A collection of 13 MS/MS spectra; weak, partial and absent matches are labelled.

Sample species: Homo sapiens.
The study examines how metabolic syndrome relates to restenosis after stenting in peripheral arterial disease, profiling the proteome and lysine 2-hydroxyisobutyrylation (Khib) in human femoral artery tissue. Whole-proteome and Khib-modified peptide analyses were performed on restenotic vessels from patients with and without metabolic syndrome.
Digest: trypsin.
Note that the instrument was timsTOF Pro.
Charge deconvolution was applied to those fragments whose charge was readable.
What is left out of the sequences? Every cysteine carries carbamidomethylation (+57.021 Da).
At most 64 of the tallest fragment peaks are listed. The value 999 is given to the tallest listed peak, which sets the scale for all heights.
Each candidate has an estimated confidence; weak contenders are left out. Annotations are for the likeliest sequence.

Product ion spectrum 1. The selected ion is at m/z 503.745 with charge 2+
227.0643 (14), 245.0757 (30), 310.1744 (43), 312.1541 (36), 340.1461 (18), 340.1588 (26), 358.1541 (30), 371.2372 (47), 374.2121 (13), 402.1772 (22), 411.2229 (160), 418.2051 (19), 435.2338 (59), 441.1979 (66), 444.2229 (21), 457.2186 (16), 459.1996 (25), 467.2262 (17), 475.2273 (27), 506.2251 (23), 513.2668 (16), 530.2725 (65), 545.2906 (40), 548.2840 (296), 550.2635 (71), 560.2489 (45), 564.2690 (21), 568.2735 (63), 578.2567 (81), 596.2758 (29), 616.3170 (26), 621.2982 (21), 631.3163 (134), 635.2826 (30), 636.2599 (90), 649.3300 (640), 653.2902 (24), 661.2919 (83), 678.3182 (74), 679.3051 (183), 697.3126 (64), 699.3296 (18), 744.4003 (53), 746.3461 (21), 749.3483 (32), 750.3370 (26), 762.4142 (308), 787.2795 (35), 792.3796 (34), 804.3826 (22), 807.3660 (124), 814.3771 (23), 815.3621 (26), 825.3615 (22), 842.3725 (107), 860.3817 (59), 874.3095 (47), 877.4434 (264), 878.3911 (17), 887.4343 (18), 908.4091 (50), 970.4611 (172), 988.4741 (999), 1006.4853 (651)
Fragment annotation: [(310.1744, "y2"), (411.2229, "y3"), (548.2840, "y4"), (649.3300, "y5"), (762.4142, "y6"), (877.4434, "y7"), (245.0757, "b2"), (358.1541, "b3"), (459.1996, "b4"), (596.2758, "b5"), (697.3126, "b6"), (860.3817, "b7"), (530.2725, "y4-H2O"), (631.3163, "y5-H2O"), (744.4003, "y6-H2O"), (227.0643, "b2-H2O"), (340.1461, "b3-H2O"), (441.1979, "b4-H2O"), (578.2567, "b5-H2O"), (679.3051, "b6-H2O"), (340.1588, "b6-H2O²⁺"), (842.3725, "b7-H2O"), (568.2735, "a5"), (1006.4853, "precursor"), (402.1772, "int HTY"), (467.2262, "int DITH")]
Possible peptides: {"EDITHTYK": 0.99}
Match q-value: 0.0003
Observed mass: 1005.475 Da
Residues whose order the peaks leave open: none

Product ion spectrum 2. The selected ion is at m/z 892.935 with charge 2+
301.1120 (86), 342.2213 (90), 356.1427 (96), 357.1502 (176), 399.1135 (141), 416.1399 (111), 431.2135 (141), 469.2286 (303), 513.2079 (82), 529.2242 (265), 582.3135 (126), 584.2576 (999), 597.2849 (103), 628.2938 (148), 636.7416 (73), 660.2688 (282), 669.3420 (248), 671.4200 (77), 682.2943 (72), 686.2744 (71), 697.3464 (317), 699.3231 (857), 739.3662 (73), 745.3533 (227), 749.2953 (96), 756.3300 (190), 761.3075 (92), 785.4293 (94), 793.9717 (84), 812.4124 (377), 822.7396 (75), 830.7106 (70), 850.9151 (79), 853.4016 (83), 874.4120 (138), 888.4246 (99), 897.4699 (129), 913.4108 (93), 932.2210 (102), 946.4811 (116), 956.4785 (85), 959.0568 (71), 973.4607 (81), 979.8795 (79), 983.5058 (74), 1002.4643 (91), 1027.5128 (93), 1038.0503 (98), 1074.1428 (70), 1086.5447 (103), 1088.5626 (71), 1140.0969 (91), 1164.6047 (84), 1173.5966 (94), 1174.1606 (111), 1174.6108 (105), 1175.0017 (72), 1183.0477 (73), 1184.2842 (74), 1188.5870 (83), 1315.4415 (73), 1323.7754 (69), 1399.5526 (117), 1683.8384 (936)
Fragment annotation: [(699.3231, "y6"), (812.4124, "y7"), (301.1120, "b3"), (416.1399, "b4"), (529.2242, "b5"), (660.2688, "b6"), (874.4120, "b8"), (973.4607, "b9"), (1086.5447, "b10"), (584.2576, "y5-H2O"), (399.1135, "b4-NH3"), (756.3300, "b7-NH3"), (356.1427, "int PEE"), (469.2286, "int IPEE")]
Possible peptides: {"GNEDIMITVIPEEIDP": 0.90}
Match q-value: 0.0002
Observed mass: 1783.855 Da
Residues whose order the peaks leave open: G1-E3, I7-T8, P11-P16

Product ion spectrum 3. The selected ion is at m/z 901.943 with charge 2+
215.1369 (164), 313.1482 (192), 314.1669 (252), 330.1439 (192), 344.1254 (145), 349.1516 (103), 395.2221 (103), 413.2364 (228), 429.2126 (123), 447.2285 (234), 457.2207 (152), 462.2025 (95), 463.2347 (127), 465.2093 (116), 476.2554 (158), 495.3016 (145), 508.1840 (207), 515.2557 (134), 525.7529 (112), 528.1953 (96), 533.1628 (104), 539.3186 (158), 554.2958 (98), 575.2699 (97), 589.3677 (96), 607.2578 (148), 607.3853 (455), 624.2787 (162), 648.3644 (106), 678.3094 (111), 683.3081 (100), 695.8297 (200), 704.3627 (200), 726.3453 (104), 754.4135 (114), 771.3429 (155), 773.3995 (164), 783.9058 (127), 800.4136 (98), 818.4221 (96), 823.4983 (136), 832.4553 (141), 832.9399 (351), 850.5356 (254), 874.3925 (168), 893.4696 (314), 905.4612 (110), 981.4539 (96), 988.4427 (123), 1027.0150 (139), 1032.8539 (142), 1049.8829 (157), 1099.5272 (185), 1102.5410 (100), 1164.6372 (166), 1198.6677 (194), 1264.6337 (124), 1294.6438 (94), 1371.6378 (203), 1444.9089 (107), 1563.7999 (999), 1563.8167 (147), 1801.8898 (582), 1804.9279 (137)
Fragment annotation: [(624.2787, "y5"), (771.3429, "y6"), (1099.5272, "y9"), (695.8297, "y11²⁺"), (314.1669, "b3"), (413.2364, "b4"), (704.3627, "b6"), (607.2578, "y5-NH3"), (395.2221, "b4-H2O"), (800.4136, "b7-NH3"), (215.1369, "a2")]
Possible peptides: {"ELAVQYLNTFYGCPK": 0.90}
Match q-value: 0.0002
Observed mass: 1801.871 Da
Residues whose order the peaks leave open: E1-A3, Q5-Y6, L7-T9, Y11-K15

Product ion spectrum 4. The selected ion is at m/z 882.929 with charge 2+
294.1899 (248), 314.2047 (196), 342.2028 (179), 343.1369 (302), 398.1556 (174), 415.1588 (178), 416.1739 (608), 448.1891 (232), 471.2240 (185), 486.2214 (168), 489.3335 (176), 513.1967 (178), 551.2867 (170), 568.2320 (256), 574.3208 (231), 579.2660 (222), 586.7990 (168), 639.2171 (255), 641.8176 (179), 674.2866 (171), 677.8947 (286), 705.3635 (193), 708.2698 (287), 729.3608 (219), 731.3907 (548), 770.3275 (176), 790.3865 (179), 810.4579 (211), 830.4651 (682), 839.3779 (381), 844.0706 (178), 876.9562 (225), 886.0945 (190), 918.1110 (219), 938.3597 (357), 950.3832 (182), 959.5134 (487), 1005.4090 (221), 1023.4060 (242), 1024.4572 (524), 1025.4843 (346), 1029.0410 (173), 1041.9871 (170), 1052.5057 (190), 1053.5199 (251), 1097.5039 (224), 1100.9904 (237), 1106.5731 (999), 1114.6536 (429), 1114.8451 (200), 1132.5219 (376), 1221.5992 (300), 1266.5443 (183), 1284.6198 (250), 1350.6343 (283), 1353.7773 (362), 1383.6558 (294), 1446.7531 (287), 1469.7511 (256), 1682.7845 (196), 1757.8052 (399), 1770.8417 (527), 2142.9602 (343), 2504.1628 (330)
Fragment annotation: [(731.3907, "y6"), (959.5134, "y8"), (1221.5992, "y10"), (1350.6343, "y11")]
Possible peptides: {"SVLDEMMVEQTDLVR": 0.90}
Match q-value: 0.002
Observed mass: 1763.843 Da
Residues whose order the peaks leave open: S1-D4, V8-E9, Q10-R15

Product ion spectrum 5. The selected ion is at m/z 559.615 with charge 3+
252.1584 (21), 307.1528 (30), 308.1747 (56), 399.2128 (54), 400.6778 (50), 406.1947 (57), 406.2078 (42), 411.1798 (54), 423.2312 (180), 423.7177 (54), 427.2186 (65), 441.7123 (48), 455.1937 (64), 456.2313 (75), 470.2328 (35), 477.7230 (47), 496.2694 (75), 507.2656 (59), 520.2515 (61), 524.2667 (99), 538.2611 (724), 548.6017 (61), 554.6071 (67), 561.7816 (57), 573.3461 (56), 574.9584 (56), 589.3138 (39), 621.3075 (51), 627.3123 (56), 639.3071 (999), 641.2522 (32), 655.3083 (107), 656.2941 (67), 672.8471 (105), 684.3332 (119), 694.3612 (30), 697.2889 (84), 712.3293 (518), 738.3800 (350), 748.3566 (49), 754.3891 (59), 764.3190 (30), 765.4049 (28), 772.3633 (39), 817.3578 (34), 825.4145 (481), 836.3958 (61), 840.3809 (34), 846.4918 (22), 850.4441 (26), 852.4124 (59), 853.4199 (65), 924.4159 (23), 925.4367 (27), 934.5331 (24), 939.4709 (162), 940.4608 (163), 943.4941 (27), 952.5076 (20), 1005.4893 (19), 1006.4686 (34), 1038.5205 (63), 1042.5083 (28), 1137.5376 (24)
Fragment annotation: [(765.4049, "y6"), (852.4124, "y7"), (939.4709, "y8"), (470.2328, "y8²⁺"), (538.2611, "b4"), (738.3800, "b6"), (825.4145, "b7"), (748.3566, "y6-NH3"), (561.7816, "y10-NH3²⁺"), (520.2515, "b4-H2O")]
Possible peptides: {"NYFLLSSSM(+15.99)DKTVR": 0.75}
Observed mass: 1675.823 Da

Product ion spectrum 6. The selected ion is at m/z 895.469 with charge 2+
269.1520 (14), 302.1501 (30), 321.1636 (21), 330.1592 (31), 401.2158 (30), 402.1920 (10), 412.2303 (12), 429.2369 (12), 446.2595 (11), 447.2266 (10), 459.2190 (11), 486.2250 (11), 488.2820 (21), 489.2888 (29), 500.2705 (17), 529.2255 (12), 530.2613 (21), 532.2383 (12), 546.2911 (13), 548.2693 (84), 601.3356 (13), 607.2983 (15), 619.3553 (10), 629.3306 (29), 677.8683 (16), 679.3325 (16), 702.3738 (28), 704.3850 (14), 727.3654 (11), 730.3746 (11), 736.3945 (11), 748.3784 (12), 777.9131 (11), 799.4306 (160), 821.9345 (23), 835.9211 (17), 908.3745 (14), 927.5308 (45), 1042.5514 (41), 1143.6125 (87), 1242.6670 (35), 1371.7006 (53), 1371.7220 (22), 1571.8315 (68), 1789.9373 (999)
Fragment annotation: [(488.2820, "y4"), (702.3738, "y6"), (799.4306, "y7"), (927.5308, "y8"), (1042.5514, "y9"), (1143.6125, "y10"), (1242.6670, "y11"), (1371.7220, "y12"), (1571.8315, "y14"), (821.9345, "y15²⁺"), (548.2693, "b5"), (748.3784, "b7"), (777.9131, "y14-NH3²⁺"), (302.1501, "b3-H2O"), (401.2158, "b4-H2O"), (530.2613, "b5-H2O"), (629.3306, "b6-H2O"), (730.3746, "b7-H2O"), (1789.9373, "precursor"), (429.2369, "int TVEV")]
Possible peptides: {"FATVEVTDKPVDEALR": 0.99}
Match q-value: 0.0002
Observed mass: 1788.923 Da
Residues whose order the peaks leave open: T3-V4, V11-D12, E13-R16

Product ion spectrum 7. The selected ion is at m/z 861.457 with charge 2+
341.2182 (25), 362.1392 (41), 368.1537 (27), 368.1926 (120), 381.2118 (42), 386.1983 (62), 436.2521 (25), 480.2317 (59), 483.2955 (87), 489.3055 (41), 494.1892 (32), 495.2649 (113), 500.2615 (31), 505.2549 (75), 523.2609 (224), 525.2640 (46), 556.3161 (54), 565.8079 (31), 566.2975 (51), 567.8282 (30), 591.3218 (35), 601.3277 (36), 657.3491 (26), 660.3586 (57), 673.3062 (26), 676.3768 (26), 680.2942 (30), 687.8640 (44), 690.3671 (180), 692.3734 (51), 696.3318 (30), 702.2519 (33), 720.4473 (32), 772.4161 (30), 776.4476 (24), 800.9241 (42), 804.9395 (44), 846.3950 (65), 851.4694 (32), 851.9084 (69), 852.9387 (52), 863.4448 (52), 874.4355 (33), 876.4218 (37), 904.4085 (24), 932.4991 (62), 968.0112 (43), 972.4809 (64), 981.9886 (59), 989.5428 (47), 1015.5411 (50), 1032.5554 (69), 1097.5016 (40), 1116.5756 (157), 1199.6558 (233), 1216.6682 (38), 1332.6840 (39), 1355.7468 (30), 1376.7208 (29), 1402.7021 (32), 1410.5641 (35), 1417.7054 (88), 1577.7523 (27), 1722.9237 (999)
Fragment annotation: [(480.2317, "y4"), (690.3671, "y6"), (932.4991, "y8"), (1199.6558, "y11"), (386.1983, "b4"), (523.2609, "b5"), (1032.5554, "b10"), (591.3218, "y11-H2O²⁺"), (660.3586, "y12-NH3²⁺"), (368.1926, "b4-H2O"), (505.2549, "b5-H2O"), (772.4161, "b8-H2O"), (495.2649, "a5"), (852.9387, "precursor-NH3²⁺")]
Possible peptides: {"NATVHPGLELPLMMAK": 0.90}
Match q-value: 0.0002
Observed mass: 1720.899 Da
Residues whose order the peaks leave open: N1-V4, P6-L8, E9-L10, P11-L12, M13-K16

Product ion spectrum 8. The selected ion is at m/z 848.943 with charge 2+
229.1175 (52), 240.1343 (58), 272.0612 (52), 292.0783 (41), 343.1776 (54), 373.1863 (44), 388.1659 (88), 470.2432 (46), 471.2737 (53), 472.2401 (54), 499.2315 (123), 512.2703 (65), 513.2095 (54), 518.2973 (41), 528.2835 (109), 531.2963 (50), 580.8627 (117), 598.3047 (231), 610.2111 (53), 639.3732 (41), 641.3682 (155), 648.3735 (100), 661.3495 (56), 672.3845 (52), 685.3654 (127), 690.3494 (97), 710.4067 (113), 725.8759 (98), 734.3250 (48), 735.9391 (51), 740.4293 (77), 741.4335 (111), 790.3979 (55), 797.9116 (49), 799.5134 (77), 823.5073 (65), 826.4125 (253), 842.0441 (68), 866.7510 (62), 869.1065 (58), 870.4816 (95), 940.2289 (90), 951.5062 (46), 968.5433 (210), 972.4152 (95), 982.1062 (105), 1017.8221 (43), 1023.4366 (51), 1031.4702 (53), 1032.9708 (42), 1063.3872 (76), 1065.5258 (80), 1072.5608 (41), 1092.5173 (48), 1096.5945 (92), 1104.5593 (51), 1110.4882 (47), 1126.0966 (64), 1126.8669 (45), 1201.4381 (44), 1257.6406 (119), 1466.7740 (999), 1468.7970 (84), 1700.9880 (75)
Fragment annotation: [(528.2835, "y4"), (641.3682, "y5"), (740.4293, "y6"), (968.5433, "y8"), (1096.5945, "y9"), (685.3654, "y11²⁺"), (1466.7740, "y12"), (388.1659, "int CQV"), (470.2432, "int VPLC"), (499.2315, "int PLCQ"), (598.3047, "int PLCQV")]
Possible peptides: {"MVPLCQVEVLYFAK": 0.99}
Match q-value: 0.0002
Observed mass: 1695.871 Da
Residues whose order the peaks leave open: M1-V2, L4-C5, V7-E8, Y11-K14

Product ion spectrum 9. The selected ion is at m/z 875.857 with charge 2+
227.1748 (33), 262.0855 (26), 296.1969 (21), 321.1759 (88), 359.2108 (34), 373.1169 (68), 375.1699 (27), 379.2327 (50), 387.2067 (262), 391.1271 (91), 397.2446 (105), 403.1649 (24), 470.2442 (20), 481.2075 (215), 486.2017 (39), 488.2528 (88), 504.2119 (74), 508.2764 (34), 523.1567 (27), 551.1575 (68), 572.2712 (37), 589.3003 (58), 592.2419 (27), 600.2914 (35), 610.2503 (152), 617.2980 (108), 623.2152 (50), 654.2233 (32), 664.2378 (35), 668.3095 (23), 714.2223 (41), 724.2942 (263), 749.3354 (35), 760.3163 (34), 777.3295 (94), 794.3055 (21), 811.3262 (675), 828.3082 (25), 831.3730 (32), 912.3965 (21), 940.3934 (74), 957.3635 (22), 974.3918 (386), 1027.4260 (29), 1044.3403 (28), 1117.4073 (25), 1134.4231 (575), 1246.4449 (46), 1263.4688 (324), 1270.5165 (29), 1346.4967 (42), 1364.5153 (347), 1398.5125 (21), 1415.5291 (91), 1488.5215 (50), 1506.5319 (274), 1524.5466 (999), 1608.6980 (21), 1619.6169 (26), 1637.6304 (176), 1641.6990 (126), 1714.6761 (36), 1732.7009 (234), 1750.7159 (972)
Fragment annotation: [(321.1759, "y3"), (481.2075, "y4"), (610.2503, "y5"), (724.2942, "y6"), (811.3262, "y7"), (974.3918, "y8"), (1134.4231, "y9"), (1263.4688, "y10"), (1364.5153, "y11"), (1524.5466, "y12"), (1637.6304, "y13"), (227.1748, "b2"), (387.2067, "b3"), (488.2528, "b4"), (617.2980, "b5"), (777.3295, "b6"), (940.3934, "b7"), (1027.4260, "b8"), (1270.5165, "b10"), (592.2419, "y5-H2O"), (794.3055, "y7-NH3"), (957.3635, "y8-NH3"), (1117.4073, "y9-NH3"), (1246.4449, "y10-NH3"), (1346.4967, "y11-H2O"), (1506.5319, "y12-H2O"), (1619.6169, "y13-H2O"), (470.2442, "b4-H2O"), (359.2108, "a3"), (589.3003, "a5"), (749.3354, "a6"), (912.3965, "a7"), (1750.7159, "precursor"), (262.0855, "int CT"), (373.1169, "int CTE-H2O"), (375.1699, "int LCT"), (391.1271, "int CTE"), (504.2119, "int LCTE"), (551.1575, "int CTEC")]
Possible peptides: {"LLCTECYSNECSSK": 0.99}
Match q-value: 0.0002
Observed mass: 1749.699 Da
Residues whose order the peaks leave open: S12-K14

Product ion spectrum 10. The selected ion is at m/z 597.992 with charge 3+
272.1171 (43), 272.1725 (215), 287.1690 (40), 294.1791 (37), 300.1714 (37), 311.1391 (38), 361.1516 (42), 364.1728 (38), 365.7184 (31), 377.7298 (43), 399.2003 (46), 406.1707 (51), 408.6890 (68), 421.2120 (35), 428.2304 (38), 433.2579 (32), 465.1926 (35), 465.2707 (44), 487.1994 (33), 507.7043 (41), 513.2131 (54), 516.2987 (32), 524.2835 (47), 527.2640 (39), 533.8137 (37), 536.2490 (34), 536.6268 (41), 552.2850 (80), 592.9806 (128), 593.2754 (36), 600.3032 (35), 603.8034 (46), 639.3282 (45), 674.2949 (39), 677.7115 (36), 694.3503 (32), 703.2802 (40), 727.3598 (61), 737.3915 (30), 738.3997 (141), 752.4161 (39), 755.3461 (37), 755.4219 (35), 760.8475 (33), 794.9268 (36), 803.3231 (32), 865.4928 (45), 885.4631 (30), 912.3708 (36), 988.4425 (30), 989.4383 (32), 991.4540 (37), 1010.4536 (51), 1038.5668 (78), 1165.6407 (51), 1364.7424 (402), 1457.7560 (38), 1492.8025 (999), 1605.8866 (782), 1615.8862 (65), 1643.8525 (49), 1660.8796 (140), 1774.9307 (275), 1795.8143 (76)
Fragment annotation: [(1364.7424, "y12"), (1492.8025, "y13"), (1605.8866, "y14"), (300.1714, "b2"), (428.2304, "b3"), (794.9268, "y14-NH3²⁺")]
Possible peptides: {"WLQGLRPLTEAQSHR": 0.90}
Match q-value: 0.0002
Observed mass: 1790.954 Da
Residues whose order the peaks leave open: G4-R15

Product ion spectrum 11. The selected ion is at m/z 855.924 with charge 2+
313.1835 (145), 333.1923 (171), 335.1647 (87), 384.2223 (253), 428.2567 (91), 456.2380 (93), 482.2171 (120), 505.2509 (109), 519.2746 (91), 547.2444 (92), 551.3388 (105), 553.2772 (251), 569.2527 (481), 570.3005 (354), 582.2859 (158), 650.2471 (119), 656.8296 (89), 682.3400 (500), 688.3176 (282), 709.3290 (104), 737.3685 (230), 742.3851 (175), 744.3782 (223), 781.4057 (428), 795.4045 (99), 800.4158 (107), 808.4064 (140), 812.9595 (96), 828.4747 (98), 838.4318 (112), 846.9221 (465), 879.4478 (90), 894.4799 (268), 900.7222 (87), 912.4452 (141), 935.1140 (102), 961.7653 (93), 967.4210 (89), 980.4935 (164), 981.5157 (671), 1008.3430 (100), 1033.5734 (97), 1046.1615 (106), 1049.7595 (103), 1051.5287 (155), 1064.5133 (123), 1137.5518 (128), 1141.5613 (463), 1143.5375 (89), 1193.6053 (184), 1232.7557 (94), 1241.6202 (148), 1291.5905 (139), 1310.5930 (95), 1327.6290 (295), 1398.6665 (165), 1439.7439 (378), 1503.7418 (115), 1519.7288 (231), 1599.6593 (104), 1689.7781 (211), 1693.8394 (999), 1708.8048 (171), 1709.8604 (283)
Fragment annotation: [(482.2171, "y3"), (569.2527, "y4"), (682.3400, "y5"), (781.4057, "y6"), (894.4799, "y7"), (981.5157, "y8"), (1141.5613, "y9"), (1327.6290, "y10"), (1398.6665, "y11"), (313.1835, "b3"), (384.2223, "b4"), (570.3005, "b5"), (1310.5930, "y10-NH3"), (553.2772, "b5-NH3"), (912.4452, "b8-H2O"), (1519.7288, "b13-NH3"), (846.9221, "precursor-H2O²⁺")]
Possible peptides: {"QLAAWCSLVLSFCR": 0.99}
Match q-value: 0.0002
Observed mass: 1709.833 Da
Residues whose order the peaks leave open: Q1-A3, F12-R14

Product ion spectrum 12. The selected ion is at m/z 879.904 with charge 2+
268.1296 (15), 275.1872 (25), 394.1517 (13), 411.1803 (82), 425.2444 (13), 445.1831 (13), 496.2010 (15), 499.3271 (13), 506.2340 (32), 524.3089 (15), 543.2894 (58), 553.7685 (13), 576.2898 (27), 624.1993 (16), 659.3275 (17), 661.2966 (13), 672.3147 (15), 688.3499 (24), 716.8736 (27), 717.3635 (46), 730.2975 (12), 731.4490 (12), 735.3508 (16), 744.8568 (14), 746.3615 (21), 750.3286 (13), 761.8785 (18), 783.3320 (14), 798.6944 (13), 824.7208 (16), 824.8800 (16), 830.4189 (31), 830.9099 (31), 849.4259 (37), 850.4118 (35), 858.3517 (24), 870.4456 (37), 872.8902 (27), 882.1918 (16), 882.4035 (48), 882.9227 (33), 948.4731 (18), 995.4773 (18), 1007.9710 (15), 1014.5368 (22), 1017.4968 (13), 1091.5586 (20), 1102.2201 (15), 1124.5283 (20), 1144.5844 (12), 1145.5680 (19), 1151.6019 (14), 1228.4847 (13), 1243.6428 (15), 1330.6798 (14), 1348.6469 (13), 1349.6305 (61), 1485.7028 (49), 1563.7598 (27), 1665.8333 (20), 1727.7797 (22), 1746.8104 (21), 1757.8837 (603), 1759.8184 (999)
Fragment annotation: [(506.2340, "y4"), (1091.5586, "y9"), (1348.6469, "y11"), (1485.7028, "y12"), (411.1803, "b3"), (995.4773, "b8"), (1124.5283, "b9"), (553.7685, "b9-H2O²⁺")]
Possible peptides: {"CIHPCIITEENMNK": 0.90}
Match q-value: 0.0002
Observed mass: 1757.793 Da
Residues whose order the peaks leave open: C1-I2, P4-C5, I6-T8, N11-K14

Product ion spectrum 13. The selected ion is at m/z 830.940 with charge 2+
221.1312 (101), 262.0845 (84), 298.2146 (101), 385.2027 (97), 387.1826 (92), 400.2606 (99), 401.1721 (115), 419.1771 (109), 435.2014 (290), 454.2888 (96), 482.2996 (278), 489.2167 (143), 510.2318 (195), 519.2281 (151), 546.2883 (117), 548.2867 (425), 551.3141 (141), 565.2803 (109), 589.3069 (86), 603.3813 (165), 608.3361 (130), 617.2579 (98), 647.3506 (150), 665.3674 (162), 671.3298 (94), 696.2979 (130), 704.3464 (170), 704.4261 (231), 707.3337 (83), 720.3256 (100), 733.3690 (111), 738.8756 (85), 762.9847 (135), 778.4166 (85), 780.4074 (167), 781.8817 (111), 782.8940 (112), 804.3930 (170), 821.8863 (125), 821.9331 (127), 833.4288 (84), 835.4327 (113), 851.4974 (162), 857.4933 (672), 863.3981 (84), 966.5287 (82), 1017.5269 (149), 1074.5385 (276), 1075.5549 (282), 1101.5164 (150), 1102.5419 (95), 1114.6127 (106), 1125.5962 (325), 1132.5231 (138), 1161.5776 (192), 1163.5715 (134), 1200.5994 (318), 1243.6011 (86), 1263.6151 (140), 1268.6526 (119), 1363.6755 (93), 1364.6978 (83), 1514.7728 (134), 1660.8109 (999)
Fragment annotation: [(435.2014, "y3"), (548.2867, "y4"), (647.3506, "y5"), (857.4933, "y7"), (1017.5269, "y8"), (1074.5385, "y9"), (1161.5776, "y10"), (1363.6755, "y12"), (738.8756, "y13²⁺"), (298.2146, "b3"), (804.3930, "b8"), (1514.7728, "b14"), (482.2996, "b5-H2O"), (821.9331, "precursor-H2O²⁺")]
Possible peptides: {"LALTTSGCPLVIQCK": 0.99}
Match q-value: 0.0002
Observed mass: 1659.865 Da
Residues whose order the peaks leave open: L1-A2, P9-L10, Q13-C14